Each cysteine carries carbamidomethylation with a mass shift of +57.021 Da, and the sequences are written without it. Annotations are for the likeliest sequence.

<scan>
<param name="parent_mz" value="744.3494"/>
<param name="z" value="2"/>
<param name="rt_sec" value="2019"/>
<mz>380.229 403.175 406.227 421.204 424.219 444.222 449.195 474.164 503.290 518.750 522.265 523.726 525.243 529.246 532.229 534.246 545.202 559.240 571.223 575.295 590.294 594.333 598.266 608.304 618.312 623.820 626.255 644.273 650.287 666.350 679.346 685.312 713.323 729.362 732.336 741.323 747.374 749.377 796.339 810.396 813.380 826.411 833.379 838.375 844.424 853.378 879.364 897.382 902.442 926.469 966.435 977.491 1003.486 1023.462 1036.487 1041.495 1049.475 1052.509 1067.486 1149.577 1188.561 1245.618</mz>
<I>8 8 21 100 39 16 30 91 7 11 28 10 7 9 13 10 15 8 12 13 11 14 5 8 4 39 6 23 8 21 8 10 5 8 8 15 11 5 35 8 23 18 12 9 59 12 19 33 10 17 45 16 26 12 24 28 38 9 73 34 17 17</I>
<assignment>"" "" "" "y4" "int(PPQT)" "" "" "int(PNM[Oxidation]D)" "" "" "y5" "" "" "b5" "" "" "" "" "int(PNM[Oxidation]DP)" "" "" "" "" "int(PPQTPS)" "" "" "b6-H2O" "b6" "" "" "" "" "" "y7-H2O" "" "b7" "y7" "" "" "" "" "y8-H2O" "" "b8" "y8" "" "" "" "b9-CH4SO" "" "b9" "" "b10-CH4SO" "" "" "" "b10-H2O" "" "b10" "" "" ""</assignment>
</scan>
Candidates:
1) VAPNM[Oxidation]DPPQTPSAF	0.80
2) VAP[Oxidation]NMDPPQTPSAF	0.05
3) something else	0.15
The doubt is over which residue is modified.
Neutral mass: 1486.684 Da

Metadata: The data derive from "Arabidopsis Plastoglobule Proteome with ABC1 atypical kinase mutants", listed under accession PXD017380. Taxonomy: Arabidopsis thaliana. Experimental condition: strain: Col-0; time: 2.5 weeks growth; medium: soil, 16 hour photoperiod. The proteins were cleaved with trypsin. The instrument was Q Exactive.